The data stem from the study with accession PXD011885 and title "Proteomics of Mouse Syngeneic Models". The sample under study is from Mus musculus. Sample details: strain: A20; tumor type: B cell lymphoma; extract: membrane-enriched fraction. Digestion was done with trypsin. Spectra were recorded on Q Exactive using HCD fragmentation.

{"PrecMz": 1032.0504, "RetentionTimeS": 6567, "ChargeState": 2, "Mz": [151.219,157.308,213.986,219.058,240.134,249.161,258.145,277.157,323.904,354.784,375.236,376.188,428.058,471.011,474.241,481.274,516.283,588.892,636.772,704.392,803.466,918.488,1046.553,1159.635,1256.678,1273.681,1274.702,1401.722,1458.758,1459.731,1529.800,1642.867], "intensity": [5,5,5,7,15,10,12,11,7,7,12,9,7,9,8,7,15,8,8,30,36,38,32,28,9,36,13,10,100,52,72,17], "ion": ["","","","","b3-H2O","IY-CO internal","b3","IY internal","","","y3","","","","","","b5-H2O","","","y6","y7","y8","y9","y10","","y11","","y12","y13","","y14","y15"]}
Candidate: GSIYLAGQNLQDVSLESLR
Probability: 99%
Also possible: none in contention
Molecular formula: C89H147N25O31
Calculated mass: 2062.0695 Da
Cleavages seen: 12 of 18
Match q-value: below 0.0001
Protein: Iron-sulfur clusters transporter ABCB7, mitochondrial (Abcb7, Q61102)
Species: Mus musculus
Precursor neutral mass: 2062.086 Da
Residues whose order the peaks leave open: G1-I3, S14-E16, S17-R19